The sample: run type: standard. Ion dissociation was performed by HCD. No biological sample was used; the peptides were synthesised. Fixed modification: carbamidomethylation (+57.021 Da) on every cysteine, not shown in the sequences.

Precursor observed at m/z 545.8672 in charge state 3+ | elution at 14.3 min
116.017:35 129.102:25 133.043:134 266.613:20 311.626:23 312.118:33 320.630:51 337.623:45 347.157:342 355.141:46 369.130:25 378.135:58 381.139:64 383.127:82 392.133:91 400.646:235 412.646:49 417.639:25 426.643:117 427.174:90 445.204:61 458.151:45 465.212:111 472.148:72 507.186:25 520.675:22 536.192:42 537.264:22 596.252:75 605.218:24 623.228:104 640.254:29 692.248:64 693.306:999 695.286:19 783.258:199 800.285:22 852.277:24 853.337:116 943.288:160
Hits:
1. KSCCSCCPMSCAK | 0.99
PTMs: only the fixed ones | Calculated mass: 1634.5802 Da | Intensity explained: 72% | Residues whose order the peaks leave open: K1-C4, S10-K13
Labelled peaks: 129.10 = y1-H2O+; 133.04 = immonium C(cam); 312.12 = b5++; 347.16 = y6++; 383.13 = b6-H2O++; 392.13 = b6++; 427.17 = y7++; 465.21 = y4+; 472.15 = b7++; 507.19 = y8++; 520.68 = b8++; 536.19 = b4+; 596.25 = y5+; 605.22 = b5-H2O+; 623.23 = b5+; 693.31 = y6+; 783.26 = b6+; 853.34 = y7+; 943.29 = b7+